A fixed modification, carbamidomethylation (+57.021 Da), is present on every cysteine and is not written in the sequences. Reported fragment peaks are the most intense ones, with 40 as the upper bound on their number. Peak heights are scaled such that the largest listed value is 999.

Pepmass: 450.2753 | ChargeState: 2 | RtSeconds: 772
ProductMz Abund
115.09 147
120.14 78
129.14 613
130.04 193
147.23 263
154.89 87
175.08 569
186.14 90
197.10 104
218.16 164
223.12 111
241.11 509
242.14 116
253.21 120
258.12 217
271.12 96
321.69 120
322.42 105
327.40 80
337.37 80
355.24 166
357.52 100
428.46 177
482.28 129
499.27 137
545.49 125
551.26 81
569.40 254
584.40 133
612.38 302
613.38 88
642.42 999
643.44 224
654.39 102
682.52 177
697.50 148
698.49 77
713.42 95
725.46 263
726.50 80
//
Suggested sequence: TRPGSIIR (0.98)
Theoretical neutral mass: 898.5348 Da | Error: +1.3 ppm | Matched intensity: 55% | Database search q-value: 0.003 | From protein: Small ribosomal subunit protein bS1 (rpsA, P57395) | Residues: 18-25 | Neutral mass: 898.536 Da
Matched peaks:
642.42,y6
175.08,y1
241.11,b2-NH3
612.38,b6
725.46,b7
643.44,y6 13C
258.12,b2
355.24,b3
697.50,a7
499.27,b5
584.40,a6
482.28,b5-NH3
545.49,y5
321.69,y6^2+
613.38,b6 13C
726.50,b7 13C

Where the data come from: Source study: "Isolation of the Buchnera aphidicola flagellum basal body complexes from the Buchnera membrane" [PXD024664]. Species sampled: Buchnera aphidicola str. APS (Acyrthosiphon pisum). Recorded for this sample: strain: APS (symbiont of Acyrthosiphon pisum); material: Buchnera cells isolated from pea aphids; host: Acyrthosiphon pisum line LSR1, 4th instar. The digesting enzyme was trypsin. The instrument used was Orbitrap Fusion. The fragment scans are low resolution (about ±0.5 m/z).